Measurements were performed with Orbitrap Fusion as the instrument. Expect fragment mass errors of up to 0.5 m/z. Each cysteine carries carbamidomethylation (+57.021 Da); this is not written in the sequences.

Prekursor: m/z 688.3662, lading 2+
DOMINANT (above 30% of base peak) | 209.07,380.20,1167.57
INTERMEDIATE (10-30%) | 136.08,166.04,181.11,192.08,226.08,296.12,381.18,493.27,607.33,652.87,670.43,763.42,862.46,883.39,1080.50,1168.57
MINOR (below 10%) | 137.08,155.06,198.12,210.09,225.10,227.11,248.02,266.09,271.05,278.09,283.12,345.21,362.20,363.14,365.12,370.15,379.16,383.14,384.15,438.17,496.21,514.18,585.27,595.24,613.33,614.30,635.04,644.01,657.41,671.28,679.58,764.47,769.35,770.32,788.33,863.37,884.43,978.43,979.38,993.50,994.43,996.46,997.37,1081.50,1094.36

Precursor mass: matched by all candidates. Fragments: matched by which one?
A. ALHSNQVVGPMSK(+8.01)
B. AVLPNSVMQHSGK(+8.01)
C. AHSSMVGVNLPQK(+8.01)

Candidate C. The b and y ions that match come to 3 for A, 3 for B and 20 for C.

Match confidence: almost certain
Peak labels:
y(1) 155.06
a(2) 181.11
b(2)-NH3 192.08
b(2) 209.07
y(2)-NH3 266.09
b(3)-H2O 278.09
y(2) 283.12
b(3) 296.12
y(3)-H2O 362.20
b(4)-H2O 365.12
y(3) 380.20
y(3) isotope 381.18
b(4) 383.14
y(4) 493.27
b(5)-H2O 496.21
b(5) 514.18
a(6) 585.27
b(6)-H2O 595.24
y(5) 607.33
b(6) 613.33
b(6) isotope 614.30
y(12)++ 652.87
p-H2O++ 679.58
y(7) 763.42
y(7) isotope 764.47
b(8) 769.35
y(8) 862.46
y(8) isotope 863.37
b(9) 883.39
b(9) isotope 884.43
b(10)-H2O 978.43
b(10)-NH3 979.38
y(9) 993.50
y(9) isotope 994.43
b(10) 996.46
b(10) isotope 997.37
y(10) 1080.50
y(10) isotope 1081.50
y(11) 1167.57
y(11) isotope 1168.57